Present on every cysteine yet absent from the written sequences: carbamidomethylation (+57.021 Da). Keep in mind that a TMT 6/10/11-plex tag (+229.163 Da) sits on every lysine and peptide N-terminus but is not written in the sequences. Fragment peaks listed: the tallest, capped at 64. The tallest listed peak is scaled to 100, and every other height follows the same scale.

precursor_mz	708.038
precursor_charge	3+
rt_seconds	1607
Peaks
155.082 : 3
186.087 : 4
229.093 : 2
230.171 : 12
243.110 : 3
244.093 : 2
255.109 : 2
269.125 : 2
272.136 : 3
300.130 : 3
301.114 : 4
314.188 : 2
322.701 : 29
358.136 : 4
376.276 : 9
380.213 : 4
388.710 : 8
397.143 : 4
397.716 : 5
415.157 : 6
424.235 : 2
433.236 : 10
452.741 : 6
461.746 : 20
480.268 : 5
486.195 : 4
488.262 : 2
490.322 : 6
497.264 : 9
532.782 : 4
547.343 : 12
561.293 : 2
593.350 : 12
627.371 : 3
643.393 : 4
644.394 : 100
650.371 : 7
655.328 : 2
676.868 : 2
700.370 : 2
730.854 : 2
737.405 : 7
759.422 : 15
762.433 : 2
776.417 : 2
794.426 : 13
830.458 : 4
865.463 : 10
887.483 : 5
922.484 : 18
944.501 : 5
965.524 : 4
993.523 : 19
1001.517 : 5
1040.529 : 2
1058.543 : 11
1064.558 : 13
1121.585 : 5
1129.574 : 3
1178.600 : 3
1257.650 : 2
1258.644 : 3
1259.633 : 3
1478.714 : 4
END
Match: SYLGSGAGAAGGGGADPGNK
Certainty: confident
Molecular formula: C84[13C]8H146N24[15N]2O31 | Bond coverage: 18 of 19 | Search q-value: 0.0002 | Protein match: Transcription factor YY2 (Yy1, Q8CHJ4) | Species: Rattus norvegicus | Neutral mass: 2121.092 Da | Residues the ladder does not order: S1-Y2
Peak assignments:
155.082,int. PG
186.087,int. GAG
229.093,int. GGGG
230.171,whole tag
243.110,int. AGGG
244.093,int. GAD
269.125,int. PGN
301.114,int. GGAD
314.188,y4-NH3++
322.701,y4++
376.276,y1
380.213,y5++
480.268,b2
490.322,y2
547.343,y3
593.350,b3
627.371,y4-NH3
644.394,y4
650.371,b4
737.405,b5
759.422,y5
776.417,b6-H2O
794.426,b6
830.458,y6
865.463,b7
887.483,y7
922.484,b8
944.501,y8
965.524,a9
993.523,b9
1001.517,y9
1040.529,y10-H2O
1058.543,y10
1064.558,b10
1121.585,b11
1129.574,y11
1178.600,b12
1257.650,y13
1258.644,y13 M+1
1478.714,b16

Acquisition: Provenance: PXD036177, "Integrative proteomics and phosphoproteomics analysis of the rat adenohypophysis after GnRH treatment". The biological material was derived from Rattus norvegicus. Experimental condition: material: adenohypophysis; multiplexed conditions: negative control and GnRH (gonadorelin) treated. The sample was digested using trypsin. Instrument = Q Exactive HF; fragmentation = HCD.